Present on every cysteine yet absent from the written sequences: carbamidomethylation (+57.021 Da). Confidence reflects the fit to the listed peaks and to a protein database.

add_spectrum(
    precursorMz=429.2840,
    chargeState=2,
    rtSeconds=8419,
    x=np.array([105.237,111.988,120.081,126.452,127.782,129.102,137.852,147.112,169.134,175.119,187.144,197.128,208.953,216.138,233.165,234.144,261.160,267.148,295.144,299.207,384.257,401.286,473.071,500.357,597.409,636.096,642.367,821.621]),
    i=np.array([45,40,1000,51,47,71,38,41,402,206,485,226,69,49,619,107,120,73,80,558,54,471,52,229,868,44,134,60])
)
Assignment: FLPVILR
Match confidence: probable
Modified residues: none; Molecular formula: C43H72N10O8; Calculated mass: 856.5535 Da; Explained intensity: 76%; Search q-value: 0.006; Stretches of unproven order: F1-L2
Interpreted peaks:
* 175.119 = y1
* 401.286 = y3
* 500.357 = y4
* 597.409 = y5
* 299.207 = y5 2+
* 261.160 = b2
* 384.257 = y3-NH3
* 233.165 = a2
* 169.134 = int(PV-CO)
* 197.128 = int(PV)
* 120.081 = F immonium

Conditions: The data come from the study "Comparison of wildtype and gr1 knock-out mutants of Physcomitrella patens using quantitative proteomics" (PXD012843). Source organism: Physcomitrium patens. The proteins had been digested by trypsin. Data were collected with HCD fragmentation on Q Exactive.